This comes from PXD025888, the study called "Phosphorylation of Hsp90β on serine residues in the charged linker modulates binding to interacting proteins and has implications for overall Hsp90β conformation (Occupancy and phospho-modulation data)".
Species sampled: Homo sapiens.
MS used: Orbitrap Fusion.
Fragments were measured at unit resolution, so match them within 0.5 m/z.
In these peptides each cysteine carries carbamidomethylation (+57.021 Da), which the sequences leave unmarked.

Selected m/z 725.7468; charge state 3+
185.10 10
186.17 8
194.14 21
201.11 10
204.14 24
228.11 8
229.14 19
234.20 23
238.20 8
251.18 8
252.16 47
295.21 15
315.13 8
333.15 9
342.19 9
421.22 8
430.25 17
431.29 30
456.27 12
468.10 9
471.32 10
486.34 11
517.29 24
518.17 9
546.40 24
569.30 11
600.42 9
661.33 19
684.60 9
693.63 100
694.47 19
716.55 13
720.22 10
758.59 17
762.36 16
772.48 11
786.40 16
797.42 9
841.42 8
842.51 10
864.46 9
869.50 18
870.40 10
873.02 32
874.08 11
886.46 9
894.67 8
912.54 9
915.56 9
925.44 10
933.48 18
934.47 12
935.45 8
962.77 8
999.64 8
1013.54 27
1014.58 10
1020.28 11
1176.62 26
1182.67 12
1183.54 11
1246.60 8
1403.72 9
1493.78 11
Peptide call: K(+8)TGK(+8)PMINLYTDK(+8)DTGK(+8)PK(+8)
Posterior probability: 99%
Next best: none in contention
Precursor mass error: +0.9 ppm | Share of listed intensity explained: 50% | Organism: Homo sapiens
Fragment ions:
185.10 10 none
186.17 8 none
194.14 21 none
201.11 10 none
204.14 24 none
228.11 8 none
229.14 19 none
234.20 23 y2-H2O+
238.20 8 b2+
251.18 8 none
252.16 47 y2+
295.21 15 b3+
315.13 8 none
333.15 9 none
342.19 9 none
421.22 8 none
430.25 17 none
431.29 30 b4+
456.27 12 none
468.10 9 none
471.32 10 none
486.34 11 none
517.29 24 none
518.17 9 none
546.40 24 y5+
569.30 11 none
600.42 9 none
661.33 19 y6+
684.60 9 none
693.63 100 y12-H2O++
694.47 19 none
716.55 13 none
720.22 10 none
758.59 17 none
762.36 16 none
772.48 11 b7+
786.40 16 none
797.42 9 y7+
841.42 8 none
842.51 10 none
864.46 9 none
869.50 18 b8-NH3+
870.40 10 b8-NH3+ 13C
873.02 32 y15++
874.08 11 none
886.46 9 b8+
894.67 8 b16++
912.54 9 y8+
915.56 9 none
925.44 10 none
933.48 18 none
934.47 12 none
935.45 8 none
962.77 8 b17++
999.64 8 b9+
1013.54 27 y9+
1014.58 10 y9+ 13C
1020.28 11 y18++
1176.62 26 y10+
1182.67 12 none
1183.54 11 none
1246.60 8 b11-NH3+
1403.72 9 y12+
1493.78 11 none